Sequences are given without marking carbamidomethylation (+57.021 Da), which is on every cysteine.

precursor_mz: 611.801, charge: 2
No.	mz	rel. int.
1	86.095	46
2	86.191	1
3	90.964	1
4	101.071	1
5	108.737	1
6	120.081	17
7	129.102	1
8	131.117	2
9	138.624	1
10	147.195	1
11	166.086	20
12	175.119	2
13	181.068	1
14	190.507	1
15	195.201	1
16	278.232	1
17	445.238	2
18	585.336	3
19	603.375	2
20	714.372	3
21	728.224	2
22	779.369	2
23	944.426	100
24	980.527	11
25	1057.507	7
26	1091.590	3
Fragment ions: 86.095 [imm L/I], 120.081 [imm F], 166.086 [y1+], 585.336 [b5+], 714.372 [b6+], 944.426 [b8+], 1057.507 [b9+]
ID: VSRLEEDDIF
Posterior probability: 90%
Runners-up: none
PTMs: none | Elemental formula: C53H83N13O20 | Matched intensity: 83% | Precursor neutral mass: 1221.587 Da

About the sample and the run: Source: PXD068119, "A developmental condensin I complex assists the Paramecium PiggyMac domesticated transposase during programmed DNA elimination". Species sampled: Paramecium tetraurelia. Proteolysis: trypsin. Measurements were performed with timsTOF Pro 2 as the instrument.